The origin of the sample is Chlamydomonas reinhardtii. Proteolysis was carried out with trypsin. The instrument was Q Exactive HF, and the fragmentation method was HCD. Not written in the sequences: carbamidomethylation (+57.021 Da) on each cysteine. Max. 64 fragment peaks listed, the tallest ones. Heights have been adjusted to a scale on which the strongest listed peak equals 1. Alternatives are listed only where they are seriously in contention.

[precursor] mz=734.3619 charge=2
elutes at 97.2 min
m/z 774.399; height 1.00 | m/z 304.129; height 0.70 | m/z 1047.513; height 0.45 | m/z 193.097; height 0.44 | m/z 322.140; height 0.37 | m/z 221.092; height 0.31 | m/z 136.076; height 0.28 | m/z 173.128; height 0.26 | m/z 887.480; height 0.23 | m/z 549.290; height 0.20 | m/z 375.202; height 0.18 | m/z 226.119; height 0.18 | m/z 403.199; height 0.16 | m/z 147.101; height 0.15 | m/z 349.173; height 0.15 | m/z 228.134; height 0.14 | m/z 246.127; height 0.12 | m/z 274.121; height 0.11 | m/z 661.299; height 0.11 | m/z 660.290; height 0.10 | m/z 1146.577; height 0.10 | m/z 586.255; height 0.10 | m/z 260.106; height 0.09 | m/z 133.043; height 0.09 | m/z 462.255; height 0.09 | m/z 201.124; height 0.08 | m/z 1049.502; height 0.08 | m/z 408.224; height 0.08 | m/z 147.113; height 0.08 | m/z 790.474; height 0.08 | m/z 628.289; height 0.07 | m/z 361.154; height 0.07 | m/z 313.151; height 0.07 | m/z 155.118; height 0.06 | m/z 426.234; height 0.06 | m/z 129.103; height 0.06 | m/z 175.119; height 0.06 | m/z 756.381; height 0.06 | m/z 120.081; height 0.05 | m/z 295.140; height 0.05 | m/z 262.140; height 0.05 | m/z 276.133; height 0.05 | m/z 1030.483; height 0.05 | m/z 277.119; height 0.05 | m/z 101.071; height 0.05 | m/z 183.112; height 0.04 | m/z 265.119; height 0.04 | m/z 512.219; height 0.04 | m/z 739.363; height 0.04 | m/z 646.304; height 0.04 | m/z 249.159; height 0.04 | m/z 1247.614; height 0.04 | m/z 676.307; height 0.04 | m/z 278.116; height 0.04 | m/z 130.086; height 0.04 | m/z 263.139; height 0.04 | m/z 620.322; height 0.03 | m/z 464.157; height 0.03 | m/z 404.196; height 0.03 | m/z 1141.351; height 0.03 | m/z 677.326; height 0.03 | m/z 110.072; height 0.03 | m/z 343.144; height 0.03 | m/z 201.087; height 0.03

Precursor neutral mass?
1466.709 Da, from (m/z − 1.00728) × 2.

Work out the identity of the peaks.
y1+ 147.113, y2+ 262.140, y3+ 349.173, y4+ 462.255, y5+ 549.290, y7+ 774.399, y8+ 887.480, y9+ 1047.513, y10+ 1146.577, b2+ 221.092, b3+ 322.140, y1-H2O+ 129.103, y1-NH3+ 130.086, y7-H2O+ 756.381, y9-NH3+ 1030.483, b3-H2O+ 304.129, b4-H2O+ 403.199, b6-H2O+ 676.307, a2+ 193.097, int TV-CO 173.128, int TV-H2O 183.112, int TV 201.124, int PQ 226.119, int CL-CO 246.127, int VC 260.106, int YT 265.119, int CL 274.121, int PQS-H2O 295.140, int PQS 313.151, int TVC-H2O 343.144, int TVC 361.154, int LPQS 426.234, int PQSLSD 628.289, Imm-Q 101.071, Imm-C(cam) 133.043, Imm-Y 136.076

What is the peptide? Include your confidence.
{"GYTVCLPQSLSDK": "99%"}

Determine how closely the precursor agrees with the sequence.
Expected m/z 734.3610; deviation +1.2 ppm.

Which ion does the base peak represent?
The ion observed at m/z 774.399 is y7+. It represents the last 7 residues (PQSLSDK), charge 1+.